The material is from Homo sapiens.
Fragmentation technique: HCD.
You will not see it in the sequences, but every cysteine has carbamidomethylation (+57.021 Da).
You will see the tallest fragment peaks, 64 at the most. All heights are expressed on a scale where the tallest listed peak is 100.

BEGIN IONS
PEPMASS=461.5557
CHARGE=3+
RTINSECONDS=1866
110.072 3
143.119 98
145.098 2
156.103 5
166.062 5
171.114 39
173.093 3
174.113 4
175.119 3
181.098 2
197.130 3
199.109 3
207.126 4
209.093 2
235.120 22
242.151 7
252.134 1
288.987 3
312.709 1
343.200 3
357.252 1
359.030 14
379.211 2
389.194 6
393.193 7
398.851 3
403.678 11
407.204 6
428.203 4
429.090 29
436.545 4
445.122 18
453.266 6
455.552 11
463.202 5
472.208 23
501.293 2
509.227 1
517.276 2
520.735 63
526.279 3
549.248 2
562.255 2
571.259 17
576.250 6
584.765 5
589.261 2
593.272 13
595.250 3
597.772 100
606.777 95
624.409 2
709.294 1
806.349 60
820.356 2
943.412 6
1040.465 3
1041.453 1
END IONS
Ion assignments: 110.072 imm(H), 143.119 a2, 145.098 internal AT-28, 171.114 b2, 173.093 internal AT, 175.119 y1, 181.098 internal TP-18, 199.109 internal TP, 207.126 internal PH-28, 235.120 internal PH, 242.151 b3, 343.200 b4, 393.193 y3, 403.678 y7^2, 407.204 internal ATPH, 455.552 precursor-18^3, 463.202 y8-18^2, 472.208 y8^2, 520.735 y9^2, 562.255 y10-18^2, 571.259 y10^2, 595.250 y5, 597.772 y11-18^2, 606.777 y11^2, 709.294 y6, 806.349 y7, 943.412 y8, 1040.465 y9
Likeliest peptide: GLATPHPNSDSMR
Reliability: very strong, 99%
Chemical formula: C56H91N19O20S | Precursor error: +3.2 ppm | Share of listed intensity explained: 80% | Bond coverage: 9 of 12 | Protein: PILR alpha-associated neural protein (PIANP, Q8IYJ0) | Residues: 137-149 | Species: Homo sapiens